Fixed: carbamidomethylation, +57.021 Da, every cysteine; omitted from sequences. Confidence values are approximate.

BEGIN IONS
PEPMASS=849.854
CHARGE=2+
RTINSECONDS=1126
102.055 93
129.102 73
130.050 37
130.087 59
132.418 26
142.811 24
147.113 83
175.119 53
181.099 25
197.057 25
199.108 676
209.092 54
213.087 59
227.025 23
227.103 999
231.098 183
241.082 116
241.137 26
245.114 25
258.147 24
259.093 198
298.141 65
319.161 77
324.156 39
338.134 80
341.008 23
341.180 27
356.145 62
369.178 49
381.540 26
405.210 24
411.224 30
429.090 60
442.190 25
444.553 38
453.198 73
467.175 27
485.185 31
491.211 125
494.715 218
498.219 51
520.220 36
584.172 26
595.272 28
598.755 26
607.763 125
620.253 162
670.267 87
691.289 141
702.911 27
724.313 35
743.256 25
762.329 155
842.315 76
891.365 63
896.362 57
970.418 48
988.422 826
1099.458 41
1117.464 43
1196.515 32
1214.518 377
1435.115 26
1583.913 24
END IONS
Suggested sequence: EEPEPEPEAAEGDGDK
Est. probability: 99%
Other candidates: none in contention
Theoretical neutral mass: 1697.6904 Da
Share of listed intensity explained: 85%
Bond coverage: 12 of 15
Protein match: Hepatoma-derived growth factor (HDGF, P51858)
Position in protein: 110-125
Species: Homo sapiens
Fragment matches:
227.103  int(EP)
988.422  y(10)
199.108  int(EP-CO)
1214.518  y(12)
494.715  y(10)++
259.093  b(2)
231.098  a(2)
620.253  y(6)
762.329  y(8)
691.289  y(7)
607.763  y(12)++
491.211  y(5)
241.082  b(2)-H2O
102.055  a(1)
147.113  y(1)
338.134  b(3)-H2O
319.161  y(3)
453.198  int(EPEP)
129.102  y(1)-H2O
298.141  int(PEA)
891.365  y(9)
356.145  b(3)
130.087  y(1)-NH3
209.092  int(EP-H2O)
498.219  int(PEAAE)
369.178  int(PEAA)
970.418  y(10)-H2O
1117.464  y(11)
1099.458  y(11)-H2O
324.156  int(PEP)
1196.515  y(12)-H2O
485.185  b(4)
595.272  int(PEPEAA)
467.175  b(4)-H2O
598.755  y(12)-H2O++
245.114  y(2)-NH3

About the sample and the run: Source organism: Homo sapiens. Recorded for this sample: clinical group: histologically normal; time: adult; material: adrenal gland; extract: basic reversed-phase peptide fractionation; method: basic reversed-phase fractionation, LTQ Orbitrap Velos; fraction: 08. MS2 fragmentation method: HCD.